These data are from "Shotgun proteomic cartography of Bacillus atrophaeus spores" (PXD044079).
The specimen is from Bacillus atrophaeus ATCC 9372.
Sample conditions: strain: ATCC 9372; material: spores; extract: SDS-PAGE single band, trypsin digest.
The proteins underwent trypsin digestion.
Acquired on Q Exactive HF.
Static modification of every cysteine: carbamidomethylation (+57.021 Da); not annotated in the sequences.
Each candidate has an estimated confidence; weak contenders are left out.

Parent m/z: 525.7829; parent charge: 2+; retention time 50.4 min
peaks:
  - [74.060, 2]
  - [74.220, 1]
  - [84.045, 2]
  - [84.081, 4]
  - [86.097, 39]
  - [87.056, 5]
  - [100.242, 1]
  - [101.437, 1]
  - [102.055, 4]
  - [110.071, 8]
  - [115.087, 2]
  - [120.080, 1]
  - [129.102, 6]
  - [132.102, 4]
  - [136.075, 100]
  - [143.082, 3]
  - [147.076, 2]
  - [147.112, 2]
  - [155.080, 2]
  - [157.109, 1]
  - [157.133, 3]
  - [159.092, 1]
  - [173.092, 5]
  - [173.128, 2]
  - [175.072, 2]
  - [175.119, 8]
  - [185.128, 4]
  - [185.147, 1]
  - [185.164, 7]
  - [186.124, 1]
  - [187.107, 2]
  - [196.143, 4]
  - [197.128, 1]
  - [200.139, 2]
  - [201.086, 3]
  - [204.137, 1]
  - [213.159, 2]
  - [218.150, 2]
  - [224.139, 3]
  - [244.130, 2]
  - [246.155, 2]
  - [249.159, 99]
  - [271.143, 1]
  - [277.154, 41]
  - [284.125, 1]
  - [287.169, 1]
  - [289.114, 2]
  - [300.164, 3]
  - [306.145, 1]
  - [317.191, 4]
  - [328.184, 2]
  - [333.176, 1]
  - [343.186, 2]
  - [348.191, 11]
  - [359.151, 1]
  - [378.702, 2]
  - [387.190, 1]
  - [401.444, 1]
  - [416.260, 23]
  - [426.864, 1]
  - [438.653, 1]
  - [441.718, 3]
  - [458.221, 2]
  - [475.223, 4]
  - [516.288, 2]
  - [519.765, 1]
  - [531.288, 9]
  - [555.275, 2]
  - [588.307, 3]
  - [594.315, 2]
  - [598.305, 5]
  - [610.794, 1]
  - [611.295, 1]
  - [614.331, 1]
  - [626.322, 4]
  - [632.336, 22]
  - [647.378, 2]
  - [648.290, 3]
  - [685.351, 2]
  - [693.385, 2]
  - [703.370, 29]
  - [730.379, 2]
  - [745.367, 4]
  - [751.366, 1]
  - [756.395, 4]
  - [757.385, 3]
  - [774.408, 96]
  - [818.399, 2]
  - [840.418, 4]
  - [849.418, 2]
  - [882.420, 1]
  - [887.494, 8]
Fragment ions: 175.119 -> y1+ +R, 246.155 -> y2+ +A, 317.191 -> y3+ +A, 416.260 -> y4+ +V, 531.288 -> y5+ +D, 632.336 -> y6+ +T, 703.370 -> y7+ +A, 774.408 -> y8+ +A, 887.494 -> y9+ +L, 277.154 -> b2+ +YL, 348.191 -> b3+ +A, 157.109 -> y1-H2O+, 300.164 -> y3-NH3+, 614.331 -> y6-H2O+, 343.186 -> y7-H2O++, 756.395 -> y8-H2O+, 757.385 -> y8-NH3+, 378.702 -> y8-H2O++, 249.159 -> a2+, 115.087 -> internal-AA-CO, 143.082 -> internal-AA, 155.080 -> internal-AT-H2O, 157.133 -> internal-LA-CO, 173.092 -> internal-AT, 185.128 -> internal-LA, 244.130 -> internal-AAT, 74.060 -> Imm-T, 86.097 -> Imm-L/I, 136.075 -> Imm-Y
Ranking:
#1 YLAATDVAAR (prob. 0.99)
Chemical formula: C46H75N13O15; Error: +0.7 ppm; Cleavages seen: 9 of 9; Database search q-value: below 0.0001; Organism: Bacillus atrophaeus